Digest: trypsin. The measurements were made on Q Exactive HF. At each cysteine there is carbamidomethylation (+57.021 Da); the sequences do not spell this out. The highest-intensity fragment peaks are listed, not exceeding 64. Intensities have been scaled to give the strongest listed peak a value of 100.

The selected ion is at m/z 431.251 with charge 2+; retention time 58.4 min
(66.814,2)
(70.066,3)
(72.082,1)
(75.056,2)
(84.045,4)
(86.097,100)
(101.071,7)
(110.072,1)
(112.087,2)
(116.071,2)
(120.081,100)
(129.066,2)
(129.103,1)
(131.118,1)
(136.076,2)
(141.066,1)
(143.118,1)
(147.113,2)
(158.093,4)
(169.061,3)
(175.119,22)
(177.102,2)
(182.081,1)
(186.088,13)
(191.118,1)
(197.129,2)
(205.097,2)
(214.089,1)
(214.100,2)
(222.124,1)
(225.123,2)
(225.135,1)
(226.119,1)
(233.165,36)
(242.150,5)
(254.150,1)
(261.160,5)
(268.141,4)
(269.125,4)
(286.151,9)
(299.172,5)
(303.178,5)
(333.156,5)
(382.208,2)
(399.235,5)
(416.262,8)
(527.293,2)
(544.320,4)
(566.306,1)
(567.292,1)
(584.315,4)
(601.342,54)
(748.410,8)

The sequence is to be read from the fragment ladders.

The precursor has m/z 431.251 and charge 2+, which gives a neutral mass of 860.487 Da.

We read the y series from the C-terminus, starting from water plus a proton (19.018):
y1 175.119: +156.101 = R
y2 303.178: +128.059 = Q
y3 416.262: +113.084 = L/I
y4 544.320: +128.058 = Q
y5 601.342: +57.022 = G
y6 748.410: +147.068 = F
Whole peptide (MH+) minus the last y ion: 113.08 = L/I

The match is the peptide LFGQLQR. Its calculated mass is 860.487 Da. The mass differences alone cannot distinguish L from I.

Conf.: 99%
Ions assigned: immonium F (120.081); immonium L/I (86.097); y5 (601.342); a2 (233.165); y1 (175.119); int GQ (186.088); y2-NH3 (286.151); y6 (748.410); y3 (416.262); immonium Q (101.071); int FGQ (333.156); y2 (303.178); int GQL (299.172); y3-NH3 (399.235); int QL (242.150); b2 (261.160); y1-NH3 (158.093); y4 (544.320); immonium Q-NH3 (84.045); y5-NH3 (584.315); int FG (205.097); immonium R-NH3 (112.087); y4-NH3 (527.293); int FG-CO (177.102)